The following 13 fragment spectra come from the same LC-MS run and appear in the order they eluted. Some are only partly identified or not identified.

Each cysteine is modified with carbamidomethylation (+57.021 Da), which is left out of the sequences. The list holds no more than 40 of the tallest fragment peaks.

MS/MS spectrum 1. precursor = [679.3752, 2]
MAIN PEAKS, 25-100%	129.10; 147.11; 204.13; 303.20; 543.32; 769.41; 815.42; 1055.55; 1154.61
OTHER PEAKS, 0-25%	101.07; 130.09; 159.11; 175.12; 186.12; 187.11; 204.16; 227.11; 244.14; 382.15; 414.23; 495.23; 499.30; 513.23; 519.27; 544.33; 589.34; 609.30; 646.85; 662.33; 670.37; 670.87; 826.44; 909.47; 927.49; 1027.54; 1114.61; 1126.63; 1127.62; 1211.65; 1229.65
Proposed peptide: SRVTVPEGTQVGK
Estimated confidence: very high, 99%
Elemental formula: C57H100N18O20 | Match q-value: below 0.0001 | Observed mass: 1356.736 Da | Stretches of unproven order: S1-R2, V3-V5, P6-E7
Assignments: Imm-Q = 101.07; y1-H2O+ = 129.10; y1-NH3+ = 130.09; y1+ = 147.11; y2-H2O+ = 186.12; y2-NH3+ = 187.11; y2+ = 204.13; b2-NH3+ = 227.11; b2+ = 244.14; y3+ = 303.20; y4-NH3+ = 414.23; internal PEGTQ = 513.23; b10-H2O++ = 519.27; b5+ = 543.32; y6+ = 589.34; prec-H2O++ = 670.37; prec-NH3++ = 670.87; b7+ = 769.41; y8+ = 815.42; b8+ = 826.44; b9-H2O+ = 909.47; b9+ = 927.49; b10+ = 1055.55; y11+ = 1114.61; b11+ = 1154.61; b12+ = 1211.65

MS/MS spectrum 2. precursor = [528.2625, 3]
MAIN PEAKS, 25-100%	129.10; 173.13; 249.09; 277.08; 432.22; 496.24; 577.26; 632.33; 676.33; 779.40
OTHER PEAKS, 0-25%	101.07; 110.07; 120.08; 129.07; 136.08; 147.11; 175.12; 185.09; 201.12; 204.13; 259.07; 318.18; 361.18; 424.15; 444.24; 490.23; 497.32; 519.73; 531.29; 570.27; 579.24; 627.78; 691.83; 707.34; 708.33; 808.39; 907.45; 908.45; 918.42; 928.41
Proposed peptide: SLKDYGDKVSEADR
Estimated confidence: very high, 99%
Elemental formula: C66H107N19O26 | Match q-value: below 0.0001 | Observed mass: 1581.766 Da | Stretches of unproven order: S1-L2, Y5-K8, A12-D13
Assignments: Imm-Y = 136.08; a2+ = 173.13; y1+ = 175.12; b2+ = 201.12; y3+ = 361.18; b4+ = 444.24; y4+ = 490.23; y10++ = 570.27; y5+ = 577.26; y11++ = 627.78; y6+ = 676.33; y12++ = 691.83; b8+ = 907.45
Looks chimeric with: M[+15.9949]EFTVNNGK (2+, m/z 528.24): y1+ = 147.11; y2+ = 204.13; b2+ = 277.08; y3+ = 318.18; b3+ = 424.15; y4+ = 432.22; y5+ = 531.29; y6+ = 632.33; y7+ = 779.40; y8+ = 908.45

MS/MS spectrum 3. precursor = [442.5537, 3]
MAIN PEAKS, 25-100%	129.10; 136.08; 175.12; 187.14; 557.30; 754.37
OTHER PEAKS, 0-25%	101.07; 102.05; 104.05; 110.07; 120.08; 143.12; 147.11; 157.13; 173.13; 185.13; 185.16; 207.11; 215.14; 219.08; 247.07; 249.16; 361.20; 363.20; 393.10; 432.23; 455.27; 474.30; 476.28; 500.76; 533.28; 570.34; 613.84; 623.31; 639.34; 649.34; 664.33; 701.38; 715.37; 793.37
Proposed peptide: KYLGSDETAWR
Estimated confidence: very high, 99%
Elemental formula: C59H88N16O19 | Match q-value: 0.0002 | Observed mass: 1324.639 Da | Stretches of unproven order: K1-D6
Assignments: Imm-E = 102.05; Imm-Y = 136.08; y1+ = 175.12; y2+ = 361.20; y3+ = 432.23; y4+ = 533.28; b6+ = 664.33; b7+ = 793.37
Looks chimeric with: MDYISTR (2+, m/z 443.21): b2+ = 247.07; y3+ = 363.20; y4+ = 476.28; y5+ = 639.34; y6+ = 754.37

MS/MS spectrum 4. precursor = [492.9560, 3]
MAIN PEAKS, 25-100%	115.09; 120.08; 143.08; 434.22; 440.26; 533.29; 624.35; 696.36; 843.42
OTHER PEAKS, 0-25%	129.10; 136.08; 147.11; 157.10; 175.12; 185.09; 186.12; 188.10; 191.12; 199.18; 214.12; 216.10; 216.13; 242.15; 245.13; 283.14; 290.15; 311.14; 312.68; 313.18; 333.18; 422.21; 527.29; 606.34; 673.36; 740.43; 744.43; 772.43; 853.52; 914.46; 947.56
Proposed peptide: NTVSKPIIPSPAPR
Estimated confidence: very high, 99%
Elemental formula: C66H113N19O19 | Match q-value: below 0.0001 | Observed mass: 1475.846 Da | Stretches of unproven order: N1-T2, V3-K5, P6-I7, P11-P13
Assignments: y1+ = 175.12; a2+ = 188.10; b2+ = 216.10; y6++ = 312.68; internal SKP = 313.18; y4+ = 440.26; y5+ = 527.29; y6-H2O+ = 606.34; y6+ = 624.35; b7+ = 740.43; b8+ = 853.52; y9+ = 947.56
Looks chimeric with: AAFYVTGEK (2+, m/z 493.25): b2+ = 143.08; y1+ = 147.11; b3+ = 290.15; y3+ = 333.18; y4+ = 434.22; y5+ = 533.29; y6+ = 696.36; y7+ = 843.42; y8+ = 914.46

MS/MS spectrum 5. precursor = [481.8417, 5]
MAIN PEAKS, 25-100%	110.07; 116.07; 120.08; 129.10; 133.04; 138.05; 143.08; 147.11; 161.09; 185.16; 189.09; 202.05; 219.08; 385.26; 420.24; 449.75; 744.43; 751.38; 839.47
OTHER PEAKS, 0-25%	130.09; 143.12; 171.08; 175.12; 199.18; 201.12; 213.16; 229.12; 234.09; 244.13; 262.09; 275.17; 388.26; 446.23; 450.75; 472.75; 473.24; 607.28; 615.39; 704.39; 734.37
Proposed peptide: STCTSINHVVCHGIPNDKPLR
Estimated confidence: low, 60%
Observed mass: 2404.172 Da
Assignments: Imm-H = 110.07; Imm-C(cam) = 133.04; a2+ = 161.09; b2-H2O+ = 171.08; y1+ = 175.12; b2+ = 189.09; y3+ = 385.26; y7++ = 420.24; y7+ = 839.47

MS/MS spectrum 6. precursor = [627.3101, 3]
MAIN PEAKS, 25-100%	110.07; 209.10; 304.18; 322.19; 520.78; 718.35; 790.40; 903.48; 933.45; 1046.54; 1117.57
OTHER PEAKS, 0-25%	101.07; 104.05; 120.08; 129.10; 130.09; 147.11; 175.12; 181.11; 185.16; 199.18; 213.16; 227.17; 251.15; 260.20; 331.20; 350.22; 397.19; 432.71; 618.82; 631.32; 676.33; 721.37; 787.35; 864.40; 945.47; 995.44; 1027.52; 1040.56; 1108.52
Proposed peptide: SSGVFQETVNLSGGNQQK
Estimated confidence: low, 60%
Observed mass: 1878.908 Da
Assignments: Imm-Q = 101.07; Imm-F = 120.08; y1-H2O+ = 129.10; y1-NH3+ = 130.09; y1+ = 147.11; y6+ = 631.32; y7+ = 718.35; y9+ = 945.47; y10-NH3+ = 1027.52
Looks chimeric with: HALPDMQAMLK (2+, m/z 627.82): b2+ = 209.10; y2+ = 260.20; b3+ = 322.19; y6+ = 721.37; b8+ = 864.40; y8+ = 933.45; b9+ = 995.44; y9+ = 1046.54; b10+ = 1108.52; y10+ = 1117.57

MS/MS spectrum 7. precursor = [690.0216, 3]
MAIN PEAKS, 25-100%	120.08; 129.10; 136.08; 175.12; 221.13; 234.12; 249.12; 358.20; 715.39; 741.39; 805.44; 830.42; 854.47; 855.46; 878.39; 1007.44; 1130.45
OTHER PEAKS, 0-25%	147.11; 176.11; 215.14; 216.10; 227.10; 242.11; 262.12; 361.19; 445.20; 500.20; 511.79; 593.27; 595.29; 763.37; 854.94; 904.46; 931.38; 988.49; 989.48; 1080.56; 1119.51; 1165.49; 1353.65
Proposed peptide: LGVERGELPESADPQMLAR
Estimated confidence: high, 90%
Elemental formula: C87H146N26O30S | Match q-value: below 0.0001 | Observed mass: 2067.043 Da | Stretches of unproven order: L1-E7, P9-E10, S11-A12, P14-A18
Assignments: y1+ = 175.12; y6++ = 358.20; internal PESAD = 500.20; y6+ = 715.39; b7+ = 741.39; y7+ = 830.42; b8+ = 854.47; y9+ = 988.49; b10+ = 1080.56; b13+ = 1353.65

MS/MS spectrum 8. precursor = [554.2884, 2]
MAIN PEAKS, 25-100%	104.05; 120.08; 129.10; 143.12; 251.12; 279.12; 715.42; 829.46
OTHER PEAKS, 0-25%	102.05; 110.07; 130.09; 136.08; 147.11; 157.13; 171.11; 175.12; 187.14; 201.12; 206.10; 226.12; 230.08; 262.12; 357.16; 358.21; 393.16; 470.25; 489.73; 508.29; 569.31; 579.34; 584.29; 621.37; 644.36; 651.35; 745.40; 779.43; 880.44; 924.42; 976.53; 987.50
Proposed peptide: MFNPQMIVK
Estimated confidence: very high, 99%
Elemental formula: C50H82N12O12S2 | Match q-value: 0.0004 | Observed mass: 1106.562 Da | Stretches of unproven order: P4-V8
Assignments: Imm-M = 104.05; Imm-F = 120.08; y1-H2O+ = 129.10; y1-NH3+ = 130.09; y1+ = 147.11; internal PQ = 226.12; a2+ = 251.12; internal FN = 262.12; b2+ = 279.12; internal PQM = 357.16; y6++ = 358.21; b3+ = 393.16; internal PQMI = 470.25; internal PQMIV = 569.31; y6+ = 715.42; y7+ = 829.46; y8+ = 976.53

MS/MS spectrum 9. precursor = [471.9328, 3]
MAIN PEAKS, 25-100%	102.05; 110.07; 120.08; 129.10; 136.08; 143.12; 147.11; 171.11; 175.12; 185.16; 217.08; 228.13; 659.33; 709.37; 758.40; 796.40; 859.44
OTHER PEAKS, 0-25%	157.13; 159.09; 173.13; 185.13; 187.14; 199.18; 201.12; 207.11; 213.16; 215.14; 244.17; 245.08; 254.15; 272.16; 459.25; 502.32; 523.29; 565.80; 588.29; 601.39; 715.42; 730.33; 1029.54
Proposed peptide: VALTGLTVAEHFR
Estimated confidence: very high, 99%
Elemental formula: C64H104N18O18 | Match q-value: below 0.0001 | Observed mass: 1412.777 Da | Stretches of unproven order: V1-A2, G5-L6, H11-F12
Assignments: Imm-E = 102.05; Imm-H = 110.07; Imm-F = 120.08; a2+ = 143.12; internal AL-CO = 157.13; b2+ = 171.11; internal TV-CO = 173.13; y1+ = 175.12; internal AL = 185.13; internal LT-CO = 187.14; internal TV = 201.12; internal LT = 215.14; internal LTG-H2O = 254.15; internal LTG = 272.16; y3+ = 459.25; y10++ = 565.80; y4+ = 588.29; y5+ = 659.33; y6+ = 758.40; y7+ = 859.44; y9+ = 1029.54

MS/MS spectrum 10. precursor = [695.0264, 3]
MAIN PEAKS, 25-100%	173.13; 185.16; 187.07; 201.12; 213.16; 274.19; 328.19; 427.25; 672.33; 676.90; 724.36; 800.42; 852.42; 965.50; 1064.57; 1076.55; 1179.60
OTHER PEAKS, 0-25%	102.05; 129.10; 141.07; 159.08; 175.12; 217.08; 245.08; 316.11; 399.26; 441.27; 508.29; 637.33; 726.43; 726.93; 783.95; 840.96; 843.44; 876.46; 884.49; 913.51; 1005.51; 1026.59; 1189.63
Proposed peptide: ADESNDVGLGVLIKPADDVR
Estimated confidence: very high, 99%
Elemental formula: C88H147N25O33 | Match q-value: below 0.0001 | Observed mass: 2082.057 Da | Stretches of unproven order: A1-D2, G8-V11, P15-D18
Assignments: Imm-E = 102.05; a2+ = 159.08; y1+ = 175.12; b2+ = 187.07; y2+ = 274.19; b3+ = 316.11; y6+ = 672.33; y13++ = 676.90; y14++ = 726.43; y14++ M+1 = 726.93; y15++ = 783.95; y7+ = 800.42; y16++ = 840.96; y17++ = 884.49; y8+ = 913.51; y9+ = 1026.59
Looks chimeric with: SILAESILETEGK (2+, m/z 695.38): b2+ = 201.12; y8+ = 876.46; y9+ = 1005.51; y10+ = 1076.55; y11+ = 1189.63

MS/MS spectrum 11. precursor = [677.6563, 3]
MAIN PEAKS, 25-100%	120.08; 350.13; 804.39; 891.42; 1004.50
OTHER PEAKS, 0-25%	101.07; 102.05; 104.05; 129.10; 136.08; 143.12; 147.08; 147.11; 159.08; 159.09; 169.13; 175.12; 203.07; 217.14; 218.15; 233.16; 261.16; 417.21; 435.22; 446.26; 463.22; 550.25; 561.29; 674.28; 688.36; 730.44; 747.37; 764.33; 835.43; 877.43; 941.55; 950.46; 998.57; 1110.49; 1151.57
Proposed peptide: HGFTYTGIGTNLYQETTGA
Estimated confidence: low, 60%
Observed mass: 2029.947 Da
Assignments: Imm-Q = 101.07; Imm-E = 102.05; Imm-F = 120.08; Imm-Y = 136.08; y2+ = 147.08; internal YTGI = 435.22; b7+ = 764.33; b8+ = 877.43
Looks chimeric with: SDFISGWDEVAK (2+, m/z 677.31): y1+ = 147.11; b2+ = 203.07; y2+ = 218.15; b3+ = 350.13; y4+ = 446.26; b4+ = 463.22; b5+ = 550.25; y5+ = 561.29; y6+ = 747.37; y7+ = 804.39; y8+ = 891.42; y9+ = 1004.50; y10+ = 1151.57

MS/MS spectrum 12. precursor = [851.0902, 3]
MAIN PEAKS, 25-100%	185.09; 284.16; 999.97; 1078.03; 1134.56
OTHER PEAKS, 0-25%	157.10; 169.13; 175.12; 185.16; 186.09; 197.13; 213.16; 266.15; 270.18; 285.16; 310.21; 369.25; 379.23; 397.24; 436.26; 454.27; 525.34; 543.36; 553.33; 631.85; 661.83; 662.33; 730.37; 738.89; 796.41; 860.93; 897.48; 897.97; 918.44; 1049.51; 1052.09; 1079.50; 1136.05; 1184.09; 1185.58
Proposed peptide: SPVLGVYDEDVDRESAFELLAAR
Estimated confidence: very high, 99%
Elemental formula: C112H175N29O39 | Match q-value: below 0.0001 | Observed mass: 2550.249 Da | Stretches of unproven order: S1-P2, V11-D12, R13-E18, L19-A22
Assignments: a2+ = 157.10; internal PV-CO = 169.13; y1+ = 175.12; b2+ = 185.09; internal VL-CO = 185.16; internal PV = 197.13; internal VL = 213.16; b3-H2O+ = 266.15; internal VLG = 270.18; b3+ = 284.16; internal PVL = 310.21; a4+ = 369.25; b4-H2O+ = 379.23; b4+ = 397.24; b5-H2O+ = 436.26; b5+ = 454.27; a6+ = 525.34; y5+ = 543.36; b6+ = 553.33; y11++ = 631.85; y13-NH3++ = 730.37; y13++ = 738.89; y14++ = 796.41; y15++ = 860.93; y16++ = 918.44; y17++ = 999.97; y18++ = 1049.51; y19++ = 1078.03; y20++ = 1134.56; y21++ = 1184.09

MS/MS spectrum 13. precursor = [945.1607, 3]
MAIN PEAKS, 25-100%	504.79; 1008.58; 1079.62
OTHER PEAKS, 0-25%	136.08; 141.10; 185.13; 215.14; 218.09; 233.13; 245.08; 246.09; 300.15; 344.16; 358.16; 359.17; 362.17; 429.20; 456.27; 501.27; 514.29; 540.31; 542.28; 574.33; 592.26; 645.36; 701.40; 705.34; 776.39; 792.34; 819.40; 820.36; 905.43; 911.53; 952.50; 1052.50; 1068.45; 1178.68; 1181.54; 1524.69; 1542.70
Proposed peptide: LADEIYAEFEPYTLVAPPLGAEAVRV
Estimated confidence: very high, 99%
Elemental formula: C132H201N29O40 | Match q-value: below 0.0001 | Observed mass: 2832.460 Da | Stretches of unproven order: L1-A2, P11-T13, P18-L19, G20-V26
Assignments: Imm-Y = 136.08; b2+ = 185.13; internal TL = 215.14; internal DE = 245.08; b3+ = 300.15; internal PYT-H2O = 344.16; internal DEI = 358.16; internal PYT = 362.17; b4+ = 429.20; y9++ = 456.27; y10++ = 504.79; a5+ = 514.29; y11++ = 540.31; b5+ = 542.28; internal PYTLVA = 645.36; y7+ = 701.40; b6+ = 705.34; b7+ = 776.39; b8+ = 905.43; y9+ = 911.53; y10+ = 1008.58; b9+ = 1052.50; y11+ = 1079.62; y12+ = 1178.68; b10+ = 1181.54; b13-H2O+ = 1524.69; b13+ = 1542.70

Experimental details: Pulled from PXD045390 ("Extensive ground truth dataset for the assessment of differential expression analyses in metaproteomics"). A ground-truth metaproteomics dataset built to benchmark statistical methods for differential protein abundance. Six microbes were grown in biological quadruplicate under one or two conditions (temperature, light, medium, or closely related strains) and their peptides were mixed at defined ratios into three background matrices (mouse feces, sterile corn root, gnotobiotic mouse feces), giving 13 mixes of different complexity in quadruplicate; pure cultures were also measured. The sample was digested using trypsin. Instrument: Orbitrap Exploris 480 (fragmentation by HCD).